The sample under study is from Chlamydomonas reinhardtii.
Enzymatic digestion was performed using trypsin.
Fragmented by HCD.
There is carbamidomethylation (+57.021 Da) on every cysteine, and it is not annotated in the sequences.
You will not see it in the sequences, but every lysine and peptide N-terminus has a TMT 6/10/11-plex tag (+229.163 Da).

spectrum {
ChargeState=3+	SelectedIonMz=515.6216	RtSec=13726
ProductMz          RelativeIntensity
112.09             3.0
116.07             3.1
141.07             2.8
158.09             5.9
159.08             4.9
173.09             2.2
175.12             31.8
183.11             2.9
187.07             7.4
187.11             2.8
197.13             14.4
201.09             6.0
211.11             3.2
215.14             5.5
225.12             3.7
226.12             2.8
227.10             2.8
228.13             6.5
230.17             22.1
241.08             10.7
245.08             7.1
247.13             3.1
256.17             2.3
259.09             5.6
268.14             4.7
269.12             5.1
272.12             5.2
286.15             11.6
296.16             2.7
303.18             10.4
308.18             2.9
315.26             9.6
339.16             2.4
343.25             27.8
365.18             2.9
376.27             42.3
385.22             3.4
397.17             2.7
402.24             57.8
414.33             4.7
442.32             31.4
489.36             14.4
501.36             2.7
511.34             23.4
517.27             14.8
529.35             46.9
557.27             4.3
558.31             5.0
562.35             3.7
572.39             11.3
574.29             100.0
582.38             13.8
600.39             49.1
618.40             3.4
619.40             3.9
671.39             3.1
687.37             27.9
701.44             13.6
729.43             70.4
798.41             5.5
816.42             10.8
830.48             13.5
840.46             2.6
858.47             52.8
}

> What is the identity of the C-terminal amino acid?
Arginine, i.e. R.

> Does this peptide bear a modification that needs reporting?
No, none.

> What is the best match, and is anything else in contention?
LVSAEEIGDVQR (99%)

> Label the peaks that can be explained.
175.12 → y1
303.18 → y2
402.24 → y3
517.27 → y4
574.29 → y5
687.37 → y6
816.42 → y7
343.25 → b1
442.32 → b2
529.35 → b3
600.39 → b4
729.43 → b5
858.47 → b6
158.09 → y1-NH3
286.15 → y2-NH3
385.22 → y3-NH3
557.27 → y5-NH3
798.41 → y7-H2O
511.34 → b3-H2O
582.38 → b4-H2O
840.46 → b6-H2O
315.26 → a1
414.33 → a2
501.36 → a3
572.39 → a4
701.44 → a5
830.48 → a6
141.07 → int SA-H2O
159.08 → int SA
173.09 → int AE-CO
187.11 → int VS
201.09 → int AE
228.13 → int VQ
241.08 → int EE-H2O
259.09 → int EE
272.12 → int GDV
112.09 → immonium R-NH3
230.17 → tag ion

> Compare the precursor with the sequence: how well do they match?
Referenced to the computed m/z of 515.6209, the error is +1.4 ppm.

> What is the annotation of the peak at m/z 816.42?
m/z 816.42 = y7; the last 7 residues (EIGDVQR), charge 1+.

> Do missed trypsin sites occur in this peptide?
Zero missed sites.